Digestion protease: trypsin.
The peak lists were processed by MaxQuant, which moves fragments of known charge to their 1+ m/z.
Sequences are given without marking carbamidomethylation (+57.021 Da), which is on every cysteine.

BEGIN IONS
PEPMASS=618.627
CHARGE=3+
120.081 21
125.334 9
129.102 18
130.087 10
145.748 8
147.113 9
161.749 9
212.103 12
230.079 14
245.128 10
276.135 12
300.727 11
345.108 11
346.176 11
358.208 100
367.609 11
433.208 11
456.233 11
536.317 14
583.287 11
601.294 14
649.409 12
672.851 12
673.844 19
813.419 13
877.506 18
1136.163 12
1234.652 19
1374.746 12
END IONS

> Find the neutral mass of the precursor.
1852.859 Da = 3 × (m/z − 1.00728).

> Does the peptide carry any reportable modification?
Nope.

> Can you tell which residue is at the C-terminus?
K, lysine.

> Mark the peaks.
120.081 [Imm-F] | 1234.652 [y10] | 129.102 [y1-H2O] | 877.506 [y7] | 536.317 [y4] | 230.079 [b2] | 649.409 [y5] | 672.851 [y11-H2O++] | 345.108 [b3] | 130.087 [y1-NH3] | 147.113 [y1]

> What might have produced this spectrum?
NDDFQDELNNLFNKK
Reliability: 99%